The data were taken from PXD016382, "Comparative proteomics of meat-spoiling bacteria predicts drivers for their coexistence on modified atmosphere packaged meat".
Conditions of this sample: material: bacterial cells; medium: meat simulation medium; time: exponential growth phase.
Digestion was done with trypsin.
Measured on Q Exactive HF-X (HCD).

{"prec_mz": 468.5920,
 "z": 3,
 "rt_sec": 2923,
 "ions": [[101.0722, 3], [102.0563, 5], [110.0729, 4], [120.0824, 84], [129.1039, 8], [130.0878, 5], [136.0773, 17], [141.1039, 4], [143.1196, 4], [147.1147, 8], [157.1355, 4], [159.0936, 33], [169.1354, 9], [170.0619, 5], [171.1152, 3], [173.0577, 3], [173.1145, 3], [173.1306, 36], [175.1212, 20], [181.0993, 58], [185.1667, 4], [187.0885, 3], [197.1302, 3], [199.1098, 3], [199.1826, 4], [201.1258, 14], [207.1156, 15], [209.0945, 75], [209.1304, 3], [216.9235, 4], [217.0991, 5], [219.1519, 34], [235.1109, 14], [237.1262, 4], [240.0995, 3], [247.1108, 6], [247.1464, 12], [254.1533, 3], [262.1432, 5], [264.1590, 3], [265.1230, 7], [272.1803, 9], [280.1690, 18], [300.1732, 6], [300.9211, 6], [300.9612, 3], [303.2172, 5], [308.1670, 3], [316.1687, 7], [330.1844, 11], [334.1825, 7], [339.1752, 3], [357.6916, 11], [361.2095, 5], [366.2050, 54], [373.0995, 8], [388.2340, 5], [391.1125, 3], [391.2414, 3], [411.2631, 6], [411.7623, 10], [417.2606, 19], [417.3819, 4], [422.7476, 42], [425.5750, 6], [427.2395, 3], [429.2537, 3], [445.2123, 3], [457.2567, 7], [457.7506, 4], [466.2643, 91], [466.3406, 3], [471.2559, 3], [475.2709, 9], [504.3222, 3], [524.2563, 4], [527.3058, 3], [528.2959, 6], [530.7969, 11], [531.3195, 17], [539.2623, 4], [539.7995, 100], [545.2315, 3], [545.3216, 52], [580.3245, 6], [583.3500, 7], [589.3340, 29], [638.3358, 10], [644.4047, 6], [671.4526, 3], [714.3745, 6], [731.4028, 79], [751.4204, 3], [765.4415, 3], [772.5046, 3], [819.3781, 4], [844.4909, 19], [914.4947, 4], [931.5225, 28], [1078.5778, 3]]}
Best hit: EPVFSLWQNKR
Est. probability: 0.99
Mods: none
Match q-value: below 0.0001
Measured neutral mass: 1402.754 Da
Annotation:
* 101.0722 = imm Q
* 102.0563 = a1
* 120.0824 = imm F
* 159.0936 = imm W
* 169.1354 = internal PV-CO
* 173.1306 = internal SL-CO
* 175.1212 = y1
* 197.1302 = internal PV
* 199.1098 = a2
* 201.1258 = internal SL
* 207.1156 = internal FS-CO
* 209.0945 = b2-H2O
* 217.0991 = internal FS-H2O
* 219.1519 = internal VF-CO
* 235.1109 = internal FS
* 247.1464 = internal VF
* 272.1803 = internal LW-CO
* 300.1732 = internal LW
* 303.2172 = y2
* 308.1670 = b3-H2O
* 316.1687 = internal VFS-H2O
* 334.1825 = internal VFS
* 357.6916 = y5-NH3++
* 366.2050 = y5++
* 417.2606 = y3
* 422.7476 = y6++
* 425.5750 = y10+++
* 457.2567 = y7-H2O++
* 457.7506 = y7-NH3++
* 466.2643 = y7++
* 528.2959 = y4-NH3
* 530.7969 = y8-H2O++
* 539.7995 = y8++
* 545.3216 = y4
* 580.3245 = y9-H2O++
* 589.3340 = y9++
* 714.3745 = y5-NH3
* 731.4028 = y5
* 844.4909 = y6
* 914.4947 = y7-NH3
* 931.5225 = y7